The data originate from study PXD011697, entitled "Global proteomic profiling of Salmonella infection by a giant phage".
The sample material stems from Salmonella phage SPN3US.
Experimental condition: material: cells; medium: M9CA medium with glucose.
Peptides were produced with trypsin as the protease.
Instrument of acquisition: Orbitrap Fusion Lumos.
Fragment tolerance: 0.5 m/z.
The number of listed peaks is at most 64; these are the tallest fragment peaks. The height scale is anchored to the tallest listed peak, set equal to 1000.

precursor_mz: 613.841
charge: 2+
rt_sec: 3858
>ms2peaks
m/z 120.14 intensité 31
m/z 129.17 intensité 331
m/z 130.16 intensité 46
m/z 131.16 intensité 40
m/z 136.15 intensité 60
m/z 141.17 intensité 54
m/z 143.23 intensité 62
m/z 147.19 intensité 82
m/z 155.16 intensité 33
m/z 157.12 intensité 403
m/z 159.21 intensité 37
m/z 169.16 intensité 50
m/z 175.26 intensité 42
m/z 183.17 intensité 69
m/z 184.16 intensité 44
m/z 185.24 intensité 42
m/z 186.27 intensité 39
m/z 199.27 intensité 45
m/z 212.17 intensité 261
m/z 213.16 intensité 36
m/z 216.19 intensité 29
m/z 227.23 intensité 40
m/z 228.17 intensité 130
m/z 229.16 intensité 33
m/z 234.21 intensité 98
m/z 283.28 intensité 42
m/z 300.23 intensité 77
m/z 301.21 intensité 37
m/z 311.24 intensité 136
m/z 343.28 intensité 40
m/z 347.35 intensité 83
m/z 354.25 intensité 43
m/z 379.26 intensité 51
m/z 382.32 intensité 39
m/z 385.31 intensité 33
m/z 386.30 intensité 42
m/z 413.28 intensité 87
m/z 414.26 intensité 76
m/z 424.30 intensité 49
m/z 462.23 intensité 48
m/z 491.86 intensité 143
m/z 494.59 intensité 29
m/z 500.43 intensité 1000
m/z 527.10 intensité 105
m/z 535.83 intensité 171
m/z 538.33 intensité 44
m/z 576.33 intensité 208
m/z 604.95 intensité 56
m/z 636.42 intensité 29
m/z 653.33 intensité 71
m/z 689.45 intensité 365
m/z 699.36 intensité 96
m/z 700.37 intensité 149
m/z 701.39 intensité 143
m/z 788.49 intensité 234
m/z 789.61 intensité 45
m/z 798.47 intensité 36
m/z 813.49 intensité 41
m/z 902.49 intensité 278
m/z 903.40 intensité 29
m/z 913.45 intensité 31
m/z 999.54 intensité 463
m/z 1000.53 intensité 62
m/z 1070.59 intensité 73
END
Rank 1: GVAPNVLNDLSK (confident, 99%)
Mods: none
Chemical formula: C53H91N15O18
Protein's organism: Salmonella phage
Neutral mass: 1225.667 Da
Residues whose order the peaks leave open: G1-V2
Annotated peaks:
- a2, 129.17
- y1, 147.19
- b2, 157.12
- y2-H2O, 216.19
- b3, 228.17
- y2, 234.21
- y3, 347.35
- y4, 462.23
- y9++, 500.43
- y10-H2O++, 527.10
- y10++, 535.83
- b6, 538.33
- y5, 576.33
- precursor-H2O++, 604.95
- y6, 689.45
- y7, 788.49
- y7 isotope, 789.61
- y8, 902.49
- y8 isotope, 903.40
- y9, 999.54
- y9 isotope, 1000.53
- y10, 1070.59